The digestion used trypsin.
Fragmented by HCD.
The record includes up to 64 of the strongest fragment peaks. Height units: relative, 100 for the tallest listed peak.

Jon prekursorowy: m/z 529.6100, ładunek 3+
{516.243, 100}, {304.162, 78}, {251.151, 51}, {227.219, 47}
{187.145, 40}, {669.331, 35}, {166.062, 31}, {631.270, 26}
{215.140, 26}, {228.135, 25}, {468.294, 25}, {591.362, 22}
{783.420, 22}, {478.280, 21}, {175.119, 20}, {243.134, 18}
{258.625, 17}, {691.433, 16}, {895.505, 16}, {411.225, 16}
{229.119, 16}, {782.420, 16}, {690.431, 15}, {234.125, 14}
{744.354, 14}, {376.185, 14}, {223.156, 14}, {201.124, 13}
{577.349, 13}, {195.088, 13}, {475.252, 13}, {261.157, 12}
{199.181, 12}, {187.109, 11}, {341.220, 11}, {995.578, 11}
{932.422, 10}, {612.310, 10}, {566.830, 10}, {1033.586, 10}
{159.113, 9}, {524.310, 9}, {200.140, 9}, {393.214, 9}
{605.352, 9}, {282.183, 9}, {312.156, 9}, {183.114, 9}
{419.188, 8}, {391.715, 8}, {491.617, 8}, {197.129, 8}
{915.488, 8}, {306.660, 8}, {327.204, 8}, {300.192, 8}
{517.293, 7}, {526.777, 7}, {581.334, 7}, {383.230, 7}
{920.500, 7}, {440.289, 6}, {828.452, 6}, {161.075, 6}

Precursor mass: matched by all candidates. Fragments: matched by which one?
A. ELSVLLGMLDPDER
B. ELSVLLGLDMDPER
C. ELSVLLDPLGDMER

A, which is ELSVLLGMLDPDER. Matched b and y ions stand at 9 for A, 6 for B and 4 for C.

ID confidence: 99%
Fragment assignments: y4 (516.24) | y2 (304.16) | y5 (631.27) | a2 (215.14) | y1 (175.12) | b2 (243.13) | y4++ (258.63) | b4-H2O (411.23) | y6 (744.35) | y8 (932.42) | b5-H2O (524.31) | int LSV-H2O (282.18) | b3-H2O (312.16) | y3 (419.19) | int LSV (300.19)
Further peaks fit a co-eluting peptide: TLLEVLDSLHPPVR (3+, m/z 530.31): y4 (468.29) | y5 (605.35) | y8 (920.50) | y9 (1033.59)